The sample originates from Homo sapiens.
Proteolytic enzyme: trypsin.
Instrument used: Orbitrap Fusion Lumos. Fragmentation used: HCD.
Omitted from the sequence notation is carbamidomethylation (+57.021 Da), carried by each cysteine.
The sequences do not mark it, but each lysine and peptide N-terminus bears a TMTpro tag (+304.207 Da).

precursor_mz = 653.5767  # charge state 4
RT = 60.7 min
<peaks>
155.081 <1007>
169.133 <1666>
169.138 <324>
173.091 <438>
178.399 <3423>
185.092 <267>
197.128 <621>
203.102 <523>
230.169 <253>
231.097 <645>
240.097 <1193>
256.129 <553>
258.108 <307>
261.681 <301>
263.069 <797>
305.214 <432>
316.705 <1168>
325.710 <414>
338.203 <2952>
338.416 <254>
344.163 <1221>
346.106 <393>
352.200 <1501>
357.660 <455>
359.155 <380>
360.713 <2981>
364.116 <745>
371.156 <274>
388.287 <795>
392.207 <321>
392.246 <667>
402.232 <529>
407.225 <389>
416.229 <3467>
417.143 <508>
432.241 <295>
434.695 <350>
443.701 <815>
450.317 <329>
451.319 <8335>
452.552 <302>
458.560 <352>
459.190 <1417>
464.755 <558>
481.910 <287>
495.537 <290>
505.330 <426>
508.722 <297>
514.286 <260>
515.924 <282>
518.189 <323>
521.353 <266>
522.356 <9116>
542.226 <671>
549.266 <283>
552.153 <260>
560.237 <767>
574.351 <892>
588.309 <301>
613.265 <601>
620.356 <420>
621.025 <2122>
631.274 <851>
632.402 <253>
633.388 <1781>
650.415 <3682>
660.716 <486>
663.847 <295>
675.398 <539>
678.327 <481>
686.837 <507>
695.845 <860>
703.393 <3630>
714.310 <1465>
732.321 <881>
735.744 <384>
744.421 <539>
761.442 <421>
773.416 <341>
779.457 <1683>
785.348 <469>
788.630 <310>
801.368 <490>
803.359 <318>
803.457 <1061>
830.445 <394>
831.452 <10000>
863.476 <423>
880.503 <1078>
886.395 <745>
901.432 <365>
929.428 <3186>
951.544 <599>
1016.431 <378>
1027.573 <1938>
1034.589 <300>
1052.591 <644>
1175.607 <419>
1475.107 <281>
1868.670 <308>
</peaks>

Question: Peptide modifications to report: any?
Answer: Yes: phosphorylation on S3 and oxidation on M8.

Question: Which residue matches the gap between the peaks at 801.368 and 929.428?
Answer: The observed gap, 128.060, agrees with the residue mass of glutamine (Q), 128.059.

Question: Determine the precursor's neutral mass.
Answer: Mass (neutral) 2610.278 Da, computed as (m/z − 1.00728) × 4.

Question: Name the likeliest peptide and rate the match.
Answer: {"SLS[Phospho]EQPVM[Oxidation]DTATATEQAK": "near certain, 99%"}

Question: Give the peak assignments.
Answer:
b5-98	831.45
y2	522.36
y1	451.32
y3	650.42
b4-98	703.39
b5	929.43
b7-98	1027.57
y3-17	633.39
y4	779.46
int PV-28	169.13
int PVM[Oxidation]D	459.19
int PVM[Oxidation]	344.16
int EQ-18	240.10
y5	880.50
int TA-18	155.08
b3-98	574.35
int PVM[Oxidation]DTA	631.27
int M[Oxidation]D	263.07
int PVM[Oxidation]DT	560.24
int M[Oxidation]DT	364.12
b1	392.25
int TE	231.10
y7	1052.59
int PV	197.13
y6	951.54
int TE-28	203.10
b4	801.37
int TA	173.09
tag ion	305.21
b2	505.33
y5-17	863.48
y4-18	761.44
y3^2+	325.71
int M[Oxidation]DT-18	346.11
int TEQ	359.16
a5	901.43
int EQ	258.11
y2^2+	261.68
y7-18	1034.59
y5-17^2+	432.24
y3-18	632.40

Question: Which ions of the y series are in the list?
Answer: y1, y2, y3, y4, y5, y6 and y7.

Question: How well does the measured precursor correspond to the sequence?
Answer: Theoretical m/z = 653.5759, thus error = +1.2 ppm.

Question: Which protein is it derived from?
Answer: Negative elongation factor E (NELFE, P18615), residues 49 to 66.